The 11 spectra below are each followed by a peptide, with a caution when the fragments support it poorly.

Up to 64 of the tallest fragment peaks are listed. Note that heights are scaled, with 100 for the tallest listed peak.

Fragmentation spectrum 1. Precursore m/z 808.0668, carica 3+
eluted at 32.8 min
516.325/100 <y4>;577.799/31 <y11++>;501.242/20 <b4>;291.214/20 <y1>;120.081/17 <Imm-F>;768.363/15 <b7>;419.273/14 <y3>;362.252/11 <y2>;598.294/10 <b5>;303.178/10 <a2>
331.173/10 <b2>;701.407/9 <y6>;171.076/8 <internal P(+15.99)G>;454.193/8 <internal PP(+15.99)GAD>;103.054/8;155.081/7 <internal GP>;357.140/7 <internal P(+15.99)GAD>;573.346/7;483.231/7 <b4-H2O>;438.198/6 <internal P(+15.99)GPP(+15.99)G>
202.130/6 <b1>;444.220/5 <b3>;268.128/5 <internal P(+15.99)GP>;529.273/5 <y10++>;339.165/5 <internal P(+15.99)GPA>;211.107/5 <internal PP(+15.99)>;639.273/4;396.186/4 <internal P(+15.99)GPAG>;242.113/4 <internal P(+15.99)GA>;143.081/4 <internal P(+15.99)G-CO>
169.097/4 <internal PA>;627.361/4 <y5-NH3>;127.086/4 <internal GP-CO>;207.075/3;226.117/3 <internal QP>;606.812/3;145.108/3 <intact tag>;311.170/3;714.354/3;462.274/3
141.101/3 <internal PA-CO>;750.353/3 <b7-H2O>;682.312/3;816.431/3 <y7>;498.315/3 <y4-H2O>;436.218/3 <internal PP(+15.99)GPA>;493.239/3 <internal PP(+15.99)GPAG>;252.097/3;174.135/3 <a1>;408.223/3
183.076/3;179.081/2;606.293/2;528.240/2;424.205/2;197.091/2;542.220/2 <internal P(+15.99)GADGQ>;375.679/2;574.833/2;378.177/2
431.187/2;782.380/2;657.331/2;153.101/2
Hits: {"(+144.10)-GEP(+15.99)GPP(+15.99)GPAGFAGPP(+15.99)GADGQPGAK(+144.10)": "75%", "none of these": "25%"}
Precursor neutral mass: 2421.179 Da

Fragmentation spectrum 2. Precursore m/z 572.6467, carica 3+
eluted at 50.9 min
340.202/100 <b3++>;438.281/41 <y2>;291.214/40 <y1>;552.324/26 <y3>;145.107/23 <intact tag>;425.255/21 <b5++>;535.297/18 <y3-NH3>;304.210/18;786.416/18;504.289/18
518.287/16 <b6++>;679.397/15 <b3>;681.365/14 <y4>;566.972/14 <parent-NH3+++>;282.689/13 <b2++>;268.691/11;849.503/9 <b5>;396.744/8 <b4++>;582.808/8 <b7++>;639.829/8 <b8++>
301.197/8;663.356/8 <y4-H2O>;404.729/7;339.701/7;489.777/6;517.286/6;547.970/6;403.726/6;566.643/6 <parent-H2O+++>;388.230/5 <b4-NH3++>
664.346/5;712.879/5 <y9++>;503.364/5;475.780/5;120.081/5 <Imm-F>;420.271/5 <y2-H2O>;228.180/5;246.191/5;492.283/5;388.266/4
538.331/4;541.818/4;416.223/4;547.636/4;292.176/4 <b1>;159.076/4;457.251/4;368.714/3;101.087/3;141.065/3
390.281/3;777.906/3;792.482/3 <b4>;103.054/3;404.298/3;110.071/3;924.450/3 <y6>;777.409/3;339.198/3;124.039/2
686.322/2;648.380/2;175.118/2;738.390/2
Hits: {"(+144.10)-FK(+144.10)DLGE(+57.02)ENFK(+144.10)": "75%", "none of these": "25%"}
Precursor neutral mass: 1714.918 Da

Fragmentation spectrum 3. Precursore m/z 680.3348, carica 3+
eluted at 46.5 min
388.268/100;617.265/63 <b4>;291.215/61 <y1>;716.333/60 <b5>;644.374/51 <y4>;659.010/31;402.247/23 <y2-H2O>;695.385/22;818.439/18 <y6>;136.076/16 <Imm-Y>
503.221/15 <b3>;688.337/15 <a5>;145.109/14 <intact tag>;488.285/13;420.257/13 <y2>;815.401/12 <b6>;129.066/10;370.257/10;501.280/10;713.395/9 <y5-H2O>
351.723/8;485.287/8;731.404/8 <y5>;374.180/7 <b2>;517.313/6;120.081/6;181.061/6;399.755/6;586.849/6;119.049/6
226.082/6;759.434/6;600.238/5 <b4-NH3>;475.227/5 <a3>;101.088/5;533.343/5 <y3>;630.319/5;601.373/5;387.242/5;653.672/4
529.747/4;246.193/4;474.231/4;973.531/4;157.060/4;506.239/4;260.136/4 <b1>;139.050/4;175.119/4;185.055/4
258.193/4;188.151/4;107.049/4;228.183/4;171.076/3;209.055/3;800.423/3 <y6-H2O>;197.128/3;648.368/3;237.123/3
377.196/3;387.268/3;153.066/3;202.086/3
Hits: {"(+144.10)-DNENVVNEYSSE(-18.01)LEK(+144.10)": "80%", "(+144.10)-DNENVVNEYSS(-18.01)ELEK(+144.10)": "10%"}
The fragments leave the site open.
Precursor neutral mass: 2037.983 Da

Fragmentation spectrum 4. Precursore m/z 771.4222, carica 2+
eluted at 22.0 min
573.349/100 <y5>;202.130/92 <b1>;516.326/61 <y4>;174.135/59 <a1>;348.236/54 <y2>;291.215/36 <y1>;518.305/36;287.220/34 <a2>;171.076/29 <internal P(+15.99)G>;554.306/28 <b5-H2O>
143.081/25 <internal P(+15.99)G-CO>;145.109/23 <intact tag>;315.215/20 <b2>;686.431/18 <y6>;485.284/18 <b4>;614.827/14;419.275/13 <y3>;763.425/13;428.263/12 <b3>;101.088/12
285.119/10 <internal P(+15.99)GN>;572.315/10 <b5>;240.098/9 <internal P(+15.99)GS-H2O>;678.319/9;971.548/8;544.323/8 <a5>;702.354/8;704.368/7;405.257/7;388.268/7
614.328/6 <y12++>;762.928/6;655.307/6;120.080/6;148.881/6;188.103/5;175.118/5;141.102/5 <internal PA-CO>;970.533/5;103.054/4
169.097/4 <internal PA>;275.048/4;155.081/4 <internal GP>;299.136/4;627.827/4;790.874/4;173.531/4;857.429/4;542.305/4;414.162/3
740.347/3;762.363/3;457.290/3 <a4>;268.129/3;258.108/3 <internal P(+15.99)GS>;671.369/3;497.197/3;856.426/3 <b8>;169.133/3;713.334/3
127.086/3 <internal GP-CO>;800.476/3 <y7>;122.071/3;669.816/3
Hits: {"(+144.10)-GLP(+15.99)GSP(+15.99)GNIGPAGK(+144.10)": "75%", "none of these": "25%"}
Precursor neutral mass: 1540.830 Da

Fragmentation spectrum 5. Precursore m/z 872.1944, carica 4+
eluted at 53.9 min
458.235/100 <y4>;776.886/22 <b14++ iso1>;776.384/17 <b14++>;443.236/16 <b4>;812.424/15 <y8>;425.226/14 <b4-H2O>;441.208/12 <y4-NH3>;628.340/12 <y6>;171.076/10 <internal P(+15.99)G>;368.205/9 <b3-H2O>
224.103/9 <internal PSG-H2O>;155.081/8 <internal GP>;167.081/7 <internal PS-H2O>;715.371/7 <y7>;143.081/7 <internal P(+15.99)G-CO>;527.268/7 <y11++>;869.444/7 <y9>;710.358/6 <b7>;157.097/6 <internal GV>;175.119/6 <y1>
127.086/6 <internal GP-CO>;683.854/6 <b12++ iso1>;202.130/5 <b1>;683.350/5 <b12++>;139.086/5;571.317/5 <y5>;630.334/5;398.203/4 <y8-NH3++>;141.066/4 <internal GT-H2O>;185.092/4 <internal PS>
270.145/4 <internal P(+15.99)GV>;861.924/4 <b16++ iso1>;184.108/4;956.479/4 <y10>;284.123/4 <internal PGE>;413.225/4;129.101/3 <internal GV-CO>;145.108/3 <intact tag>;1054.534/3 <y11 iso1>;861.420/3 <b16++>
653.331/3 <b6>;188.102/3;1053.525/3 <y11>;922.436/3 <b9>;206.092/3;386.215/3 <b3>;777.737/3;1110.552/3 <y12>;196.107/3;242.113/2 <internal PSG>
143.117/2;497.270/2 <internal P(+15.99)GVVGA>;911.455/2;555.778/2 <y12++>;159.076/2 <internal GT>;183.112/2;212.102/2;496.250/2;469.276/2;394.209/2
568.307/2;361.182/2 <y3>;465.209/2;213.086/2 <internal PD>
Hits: {"(+144.10)-GPSGPP(+15.99)GPDGNK(+144.10)GEP(+15.99)GVVGAVGTAGPSGPSGLPGER": "70%", "none of these": "30%"}
Precursor neutral mass: 3484.748 Da

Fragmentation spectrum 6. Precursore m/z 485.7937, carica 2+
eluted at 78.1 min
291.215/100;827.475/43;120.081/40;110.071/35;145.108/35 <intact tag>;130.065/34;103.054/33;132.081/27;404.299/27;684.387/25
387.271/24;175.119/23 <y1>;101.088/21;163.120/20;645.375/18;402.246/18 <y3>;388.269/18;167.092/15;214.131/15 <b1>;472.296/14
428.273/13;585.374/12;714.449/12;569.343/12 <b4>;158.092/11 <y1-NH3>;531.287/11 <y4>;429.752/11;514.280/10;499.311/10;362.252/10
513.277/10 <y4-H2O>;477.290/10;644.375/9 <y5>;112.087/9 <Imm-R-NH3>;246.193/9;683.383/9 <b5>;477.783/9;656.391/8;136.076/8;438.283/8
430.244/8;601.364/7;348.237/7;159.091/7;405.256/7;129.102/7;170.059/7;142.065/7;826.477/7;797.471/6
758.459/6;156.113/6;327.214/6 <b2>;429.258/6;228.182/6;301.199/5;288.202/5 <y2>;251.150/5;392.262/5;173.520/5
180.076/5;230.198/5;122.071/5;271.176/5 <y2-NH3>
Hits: {"(+144.10)-S(-18.01)ILENLR": "40%", "none of these": "60%"}
Precursor neutral mass: 969.573 Da

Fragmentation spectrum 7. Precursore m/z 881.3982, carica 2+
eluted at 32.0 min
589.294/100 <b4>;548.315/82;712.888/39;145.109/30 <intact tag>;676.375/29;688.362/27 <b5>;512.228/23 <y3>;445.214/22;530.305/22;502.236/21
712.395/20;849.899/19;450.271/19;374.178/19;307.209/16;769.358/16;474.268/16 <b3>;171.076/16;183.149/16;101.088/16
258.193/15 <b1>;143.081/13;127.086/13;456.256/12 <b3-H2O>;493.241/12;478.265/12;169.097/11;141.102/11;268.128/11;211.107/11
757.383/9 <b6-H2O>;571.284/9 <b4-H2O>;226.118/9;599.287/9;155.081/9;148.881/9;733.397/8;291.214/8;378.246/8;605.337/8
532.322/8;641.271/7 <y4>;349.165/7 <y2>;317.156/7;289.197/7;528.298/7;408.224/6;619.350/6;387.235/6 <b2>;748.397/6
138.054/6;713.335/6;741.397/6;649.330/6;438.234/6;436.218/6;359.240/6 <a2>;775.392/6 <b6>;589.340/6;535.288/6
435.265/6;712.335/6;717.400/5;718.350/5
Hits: {"(+144.10)-LESDVSAQM(+15.99)EYC(+71.04)R": "75%", "none of these": "25%"}
Precursor neutral mass: 1760.782 Da

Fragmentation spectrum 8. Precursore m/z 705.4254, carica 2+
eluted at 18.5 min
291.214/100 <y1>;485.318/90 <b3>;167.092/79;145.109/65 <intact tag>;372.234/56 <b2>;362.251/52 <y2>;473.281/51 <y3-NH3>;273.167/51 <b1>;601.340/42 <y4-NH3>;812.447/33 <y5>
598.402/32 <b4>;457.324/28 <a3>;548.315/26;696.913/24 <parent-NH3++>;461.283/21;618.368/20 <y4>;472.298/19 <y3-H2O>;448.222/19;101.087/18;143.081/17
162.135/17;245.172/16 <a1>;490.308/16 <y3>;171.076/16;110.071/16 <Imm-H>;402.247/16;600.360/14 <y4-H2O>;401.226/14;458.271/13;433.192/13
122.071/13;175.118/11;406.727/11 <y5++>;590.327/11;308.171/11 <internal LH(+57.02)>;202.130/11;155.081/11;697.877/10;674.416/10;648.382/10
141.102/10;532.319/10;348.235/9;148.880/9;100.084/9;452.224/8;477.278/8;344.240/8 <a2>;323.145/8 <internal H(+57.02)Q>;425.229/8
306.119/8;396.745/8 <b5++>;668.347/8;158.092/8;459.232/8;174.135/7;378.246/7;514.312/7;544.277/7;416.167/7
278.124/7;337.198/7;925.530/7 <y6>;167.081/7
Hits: {"(+144.10)-QVLLH(+57.02)QQAK(+144.10)": "90%"}
Mass error: -2.2 ppm | Backbone bonds with an ion: 8 of 8 | Precursor neutral mass: 1408.836 Da | Order taken from the database: none

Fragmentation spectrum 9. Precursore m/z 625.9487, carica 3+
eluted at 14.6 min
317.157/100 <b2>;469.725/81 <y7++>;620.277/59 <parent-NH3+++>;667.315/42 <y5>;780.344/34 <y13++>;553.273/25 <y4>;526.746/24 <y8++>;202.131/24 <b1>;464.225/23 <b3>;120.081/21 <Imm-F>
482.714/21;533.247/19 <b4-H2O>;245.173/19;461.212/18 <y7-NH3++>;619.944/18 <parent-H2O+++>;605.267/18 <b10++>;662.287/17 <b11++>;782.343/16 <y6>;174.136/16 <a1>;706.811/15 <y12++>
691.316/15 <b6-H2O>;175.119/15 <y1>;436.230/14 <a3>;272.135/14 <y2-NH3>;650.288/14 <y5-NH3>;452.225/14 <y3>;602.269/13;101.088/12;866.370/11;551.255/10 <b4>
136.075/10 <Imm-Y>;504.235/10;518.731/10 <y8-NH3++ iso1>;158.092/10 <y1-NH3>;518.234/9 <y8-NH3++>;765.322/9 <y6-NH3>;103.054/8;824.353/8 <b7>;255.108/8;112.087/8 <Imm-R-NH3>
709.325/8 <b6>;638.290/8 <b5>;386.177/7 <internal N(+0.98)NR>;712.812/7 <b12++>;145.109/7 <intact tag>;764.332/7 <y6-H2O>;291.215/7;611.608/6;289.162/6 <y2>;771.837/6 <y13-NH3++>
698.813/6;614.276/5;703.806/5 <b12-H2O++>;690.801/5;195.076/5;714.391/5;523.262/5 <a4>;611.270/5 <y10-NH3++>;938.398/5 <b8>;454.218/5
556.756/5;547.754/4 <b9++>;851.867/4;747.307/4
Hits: {"(+144.10)-GDFSSAN(+0.98)NRDNTYNR": "85%", "(+144.10)-GDFSSANN(+0.98)RDNTYNR": "15%"}
The fragments leave the site open.
Mass error: -1.2 ppm | Backbone bonds with an ion: 14 of 14 | Precursor neutral mass: 1874.824 Da | Order taken from the database: none

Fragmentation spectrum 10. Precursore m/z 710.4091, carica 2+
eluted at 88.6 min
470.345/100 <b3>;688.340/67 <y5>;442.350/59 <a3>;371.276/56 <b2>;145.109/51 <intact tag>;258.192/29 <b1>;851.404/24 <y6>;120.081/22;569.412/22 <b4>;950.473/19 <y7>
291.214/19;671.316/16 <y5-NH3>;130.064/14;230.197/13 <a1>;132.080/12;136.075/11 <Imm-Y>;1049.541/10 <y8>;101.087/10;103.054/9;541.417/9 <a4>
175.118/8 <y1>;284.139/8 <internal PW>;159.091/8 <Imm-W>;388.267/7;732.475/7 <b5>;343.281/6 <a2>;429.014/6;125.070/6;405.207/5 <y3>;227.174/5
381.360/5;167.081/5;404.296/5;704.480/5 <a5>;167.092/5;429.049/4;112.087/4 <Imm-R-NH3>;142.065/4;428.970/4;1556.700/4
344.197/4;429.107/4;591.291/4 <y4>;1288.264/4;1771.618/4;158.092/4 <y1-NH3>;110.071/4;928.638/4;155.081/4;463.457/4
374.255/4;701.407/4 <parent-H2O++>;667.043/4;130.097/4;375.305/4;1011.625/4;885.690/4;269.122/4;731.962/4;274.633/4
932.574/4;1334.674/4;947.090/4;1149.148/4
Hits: {"(+144.10)-LLVVYPWTQ(+0.98)R": "98%"}
Mass error: -0.5 ppm | Backbone bonds with an ion: 8 of 9 | Precursor neutral mass: 1418.804 Da | Order taken from the database: T8-Q9

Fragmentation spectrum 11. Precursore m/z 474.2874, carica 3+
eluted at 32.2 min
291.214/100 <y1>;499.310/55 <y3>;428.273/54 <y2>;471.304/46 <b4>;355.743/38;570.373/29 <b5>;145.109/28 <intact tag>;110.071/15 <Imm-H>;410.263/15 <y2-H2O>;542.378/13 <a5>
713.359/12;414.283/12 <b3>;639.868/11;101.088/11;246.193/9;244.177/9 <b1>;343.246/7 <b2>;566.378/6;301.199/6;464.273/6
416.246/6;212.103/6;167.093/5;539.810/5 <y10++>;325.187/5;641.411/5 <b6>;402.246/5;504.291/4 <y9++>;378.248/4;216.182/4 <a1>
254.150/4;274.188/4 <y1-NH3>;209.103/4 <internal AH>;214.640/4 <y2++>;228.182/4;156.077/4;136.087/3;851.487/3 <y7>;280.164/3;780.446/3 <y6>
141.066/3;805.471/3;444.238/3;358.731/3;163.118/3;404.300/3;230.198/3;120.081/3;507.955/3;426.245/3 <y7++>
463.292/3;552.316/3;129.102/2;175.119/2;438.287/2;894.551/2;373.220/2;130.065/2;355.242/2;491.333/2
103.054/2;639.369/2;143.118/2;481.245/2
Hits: {"(+144.10)-VVAGVAN(-17.03)ALAHK(+144.10)": "70%", "none of these": "30%"}
Precursor neutral mass: 1419.840 Da

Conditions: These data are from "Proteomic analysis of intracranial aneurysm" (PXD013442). The sample is from Homo sapiens. Sample conditions: material: brain vessel tissue; groups in itraq mix: control and three intracranial aneurysm subgroups (pooled). Proteolysis: trypsin. How were the spectra acquired? On LTQ Orbitrap, using HCD.